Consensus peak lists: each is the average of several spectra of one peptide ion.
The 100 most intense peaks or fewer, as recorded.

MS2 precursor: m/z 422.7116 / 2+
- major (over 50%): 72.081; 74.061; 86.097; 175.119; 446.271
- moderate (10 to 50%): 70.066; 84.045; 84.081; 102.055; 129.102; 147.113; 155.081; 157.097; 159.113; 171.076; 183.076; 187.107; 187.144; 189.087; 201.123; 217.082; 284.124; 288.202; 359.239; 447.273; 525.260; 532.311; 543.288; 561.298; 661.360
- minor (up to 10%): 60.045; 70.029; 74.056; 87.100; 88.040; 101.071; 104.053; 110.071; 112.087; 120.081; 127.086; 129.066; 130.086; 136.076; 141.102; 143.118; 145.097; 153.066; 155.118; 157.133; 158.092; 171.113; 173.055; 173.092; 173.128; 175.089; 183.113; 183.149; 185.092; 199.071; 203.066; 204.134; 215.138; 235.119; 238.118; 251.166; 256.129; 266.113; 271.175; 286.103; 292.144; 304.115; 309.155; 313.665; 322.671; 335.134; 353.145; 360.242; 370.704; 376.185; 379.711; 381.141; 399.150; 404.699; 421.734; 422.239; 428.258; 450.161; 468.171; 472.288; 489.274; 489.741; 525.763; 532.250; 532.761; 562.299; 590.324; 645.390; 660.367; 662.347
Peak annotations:
mz,ion
86.097,imm(L/I)
74.061,imm(T)
446.271,y4
175.119,y1
561.298,y5
359.239,y3
288.202,y2
155.081,a2
84.045,a1
183.076,b2
543.288,y5-H2O
284.124,b3
447.273,y4 13C
322.671,y6-H2O(2+)
562.299,y5 13C
60.045,imm(S)
88.040,imm(D)
662.347,y6
468.171,b5-H2O
256.129,a3
266.113,b3-H2O
428.258,y4-H2O
158.092,y1-NH3
360.242,y3 13C
381.141,b4-H2O
286.103,int(TDS-H2O)
112.087,imm(R-NH3)
271.175,y2-NH3
87.100,imm(L/I) 13C
304.115,int(TDS)
399.150,b4
Peptide call: Q(pyro)ATDSALR
Match confidence: 99%
Molecular formula: C34H57N11O14
Matched intensity: 50%
Protein: Modulator of FtsH protease HflK (hflK, P0ABC7)

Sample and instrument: Species sampled: Escherichia coli. Fragmentation: HCD.